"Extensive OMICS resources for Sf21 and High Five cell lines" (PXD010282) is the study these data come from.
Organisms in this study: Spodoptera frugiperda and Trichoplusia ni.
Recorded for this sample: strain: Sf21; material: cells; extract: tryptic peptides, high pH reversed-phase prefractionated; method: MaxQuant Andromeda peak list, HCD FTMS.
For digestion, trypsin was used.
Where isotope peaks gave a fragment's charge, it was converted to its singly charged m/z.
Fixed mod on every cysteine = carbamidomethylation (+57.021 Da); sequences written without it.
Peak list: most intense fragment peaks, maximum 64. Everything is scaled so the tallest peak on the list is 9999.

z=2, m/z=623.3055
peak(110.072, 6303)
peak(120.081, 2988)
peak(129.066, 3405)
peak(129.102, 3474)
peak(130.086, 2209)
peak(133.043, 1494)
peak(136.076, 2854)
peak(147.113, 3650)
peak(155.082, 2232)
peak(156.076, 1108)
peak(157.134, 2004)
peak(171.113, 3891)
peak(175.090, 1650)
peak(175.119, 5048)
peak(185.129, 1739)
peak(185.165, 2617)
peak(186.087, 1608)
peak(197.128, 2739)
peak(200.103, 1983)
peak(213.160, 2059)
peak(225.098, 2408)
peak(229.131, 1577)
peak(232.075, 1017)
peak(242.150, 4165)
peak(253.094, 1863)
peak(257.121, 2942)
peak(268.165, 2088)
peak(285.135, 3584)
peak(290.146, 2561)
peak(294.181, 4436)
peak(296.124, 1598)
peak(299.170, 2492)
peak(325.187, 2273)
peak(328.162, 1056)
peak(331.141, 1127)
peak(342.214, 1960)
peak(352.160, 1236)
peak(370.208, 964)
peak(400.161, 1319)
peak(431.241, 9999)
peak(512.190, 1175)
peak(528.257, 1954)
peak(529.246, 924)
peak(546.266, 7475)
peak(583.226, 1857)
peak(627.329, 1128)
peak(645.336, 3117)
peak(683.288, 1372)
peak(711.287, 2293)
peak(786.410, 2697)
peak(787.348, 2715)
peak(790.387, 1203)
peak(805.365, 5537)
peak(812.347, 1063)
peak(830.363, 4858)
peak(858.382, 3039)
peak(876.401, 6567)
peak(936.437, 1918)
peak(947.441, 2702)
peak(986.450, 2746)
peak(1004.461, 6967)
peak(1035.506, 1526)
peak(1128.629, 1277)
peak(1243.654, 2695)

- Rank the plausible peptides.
  GALGAACVN[Deamidated]HFK (99%)

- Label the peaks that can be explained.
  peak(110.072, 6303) immonium H
peak(120.081, 2988) immonium F
peak(129.066, 3405) b2
peak(129.102, 3474) y1-H2O
peak(130.086, 2209) y1-NH3
peak(133.043, 1494) immonium C(cam)
peak(136.076, 2854) ?
peak(147.113, 3650) y1
peak(155.082, 2232) ?
peak(156.076, 1108) ?
peak(157.134, 2004) internal AL-CO
peak(171.113, 3891) internal LG
peak(175.090, 1650) ?
peak(175.119, 5048) ?
peak(185.129, 1739) internal AL
peak(185.165, 2617) ?
peak(186.087, 1608) ?
peak(197.128, 2739) ?
peak(200.103, 1983) internal GAA
peak(213.160, 2059) ?
peak(225.098, 2408) internal N[Deamidated]H-CO
peak(229.131, 1577) ?
peak(232.075, 1017) internal AC
peak(242.150, 4165) b3
peak(253.094, 1863) internal N[Deamidated]H
peak(257.121, 2942) ?
peak(268.165, 2088) ?
peak(285.135, 3584) internal HF
peak(290.146, 2561) ?
peak(294.181, 4436) y2
peak(296.124, 1598) ?
peak(299.170, 2492) b4
peak(325.187, 2273) ?
peak(328.162, 1056) ?
peak(331.141, 1127) internal ACV
peak(342.214, 1960) a5
peak(352.160, 1236) internal VN[Deamidated]H
peak(370.208, 964) b5
peak(400.161, 1319) internal N[Deamidated]HF
peak(431.241, 9999) y3
peak(512.190, 1175) internal CVN[Deamidated]H
peak(528.257, 1954) y4-H2O
peak(529.246, 924) ?
peak(546.266, 7475) y4
peak(583.226, 1857) ?
peak(627.329, 1128) ?
peak(645.336, 3117) y5
peak(683.288, 1372) ?
peak(711.287, 2293) ?
peak(786.410, 2697) ?
peak(787.348, 2715) ?
peak(790.387, 1203) ?
peak(805.365, 5537) y6
peak(812.347, 1063) ?
peak(830.363, 4858) ?
peak(858.382, 3039) ?
peak(876.401, 6567) y7
peak(936.437, 1918) ?
peak(947.441, 2702) y8
peak(986.450, 2746) ?
peak(1004.461, 6967) y9
peak(1035.506, 1526) ?
peak(1128.629, 1277) ?
peak(1243.654, 2695) ?

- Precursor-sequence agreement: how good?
  -0.6 ppm, based on a calculated m/z of 623.3059.

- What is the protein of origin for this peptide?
  Dihydropteridine reductase (LOC118266284, A0A9R0EI70, Spodoptera frugiperda), residues 13 to 24 (not unique: other genes encoding it, 1).

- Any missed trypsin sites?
  No, none.

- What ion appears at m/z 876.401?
  Peak at m/z 876.401, assigned y7: the last 7 residues (ACVNHFK), charge 1+.